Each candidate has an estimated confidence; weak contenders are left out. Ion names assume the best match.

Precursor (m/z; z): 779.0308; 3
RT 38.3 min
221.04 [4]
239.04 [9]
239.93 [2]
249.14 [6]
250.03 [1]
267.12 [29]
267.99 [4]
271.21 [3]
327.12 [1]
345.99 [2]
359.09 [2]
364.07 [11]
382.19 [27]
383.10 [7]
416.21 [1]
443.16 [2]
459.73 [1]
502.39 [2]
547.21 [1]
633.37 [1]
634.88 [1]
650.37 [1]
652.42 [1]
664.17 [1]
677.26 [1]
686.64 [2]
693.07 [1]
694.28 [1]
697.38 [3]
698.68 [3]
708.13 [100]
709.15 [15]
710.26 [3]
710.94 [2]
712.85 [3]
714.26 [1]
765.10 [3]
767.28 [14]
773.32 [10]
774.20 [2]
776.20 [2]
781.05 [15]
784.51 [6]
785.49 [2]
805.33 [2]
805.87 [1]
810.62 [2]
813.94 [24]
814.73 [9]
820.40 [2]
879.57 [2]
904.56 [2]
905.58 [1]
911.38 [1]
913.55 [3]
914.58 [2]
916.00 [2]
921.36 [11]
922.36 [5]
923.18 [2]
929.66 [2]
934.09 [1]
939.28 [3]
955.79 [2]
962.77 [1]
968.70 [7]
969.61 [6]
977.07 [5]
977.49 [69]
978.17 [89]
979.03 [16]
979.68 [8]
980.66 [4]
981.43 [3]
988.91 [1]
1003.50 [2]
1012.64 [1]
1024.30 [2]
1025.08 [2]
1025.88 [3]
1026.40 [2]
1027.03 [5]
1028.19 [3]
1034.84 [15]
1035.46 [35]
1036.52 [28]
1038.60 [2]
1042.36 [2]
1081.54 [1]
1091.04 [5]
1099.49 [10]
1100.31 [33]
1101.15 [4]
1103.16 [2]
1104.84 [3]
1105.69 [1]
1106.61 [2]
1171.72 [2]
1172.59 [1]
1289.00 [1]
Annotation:
* 697.38 = y7
* 784.51 = y8 +S
* 913.55 = y9 +E
* 708.13 = y13++
* 813.94 = y15++ +PD
* 977.49 = y18++ +PTE
* 1035.46 = y19++ +D
* 1099.49 = y20++ +E
* 267.12 = b2 +HE
* 382.19 = b3 +D
* 921.36 = b8
* 271.21 = y2-NH3
* 249.14 = b2-H2O
* 364.07 = b3-H2O
* 239.04 = a2
* 767.28 = b13-H2O++ or y8-NH3
* 773.32 = prec-H2O+++
* 383.10 = b3 iso1
* 785.49 = y8 iso1
* 914.58 = y9 iso1
* 922.36 = b8 iso1
Best match: HEDPTEPDSREEESPALGAIR
Estimated confidence: 0.99
PTMs: none; Molecular formula: C96H151N29O39; Mass error: -0.8 ppm; Matched intensity: 50%; Backbone bonds with an ion: 8 of 20; Measured neutral mass: 2334.071 Da; Order not shown by the fragments: P4-E6, P7-D8, S9-E12, P15-R21

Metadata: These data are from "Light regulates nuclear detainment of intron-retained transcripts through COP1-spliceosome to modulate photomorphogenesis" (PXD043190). Species sampled: Arabidopsis thaliana. The study asks how light and the E3 ligase COP1 control intron retention and nuclear detainment of intron-retained transcripts through the spliceosome during Arabidopsis seedling photomorphogenesis. For this proteomics part, tagged dominant cop1-6 suppressor proteins (DCS1–DCS6) were immunoprecipitated from overexpression lines, and co-purified proteins were identified to define the DCS interactomes and their links to the spliceosome. Protein digestion was performed with trypsin. For these measurements the instrument was Orbitrap Fusion and fragmentation was done by HCD. Low-resolution MS/MS; allow 0.5 m/z on fragment masses.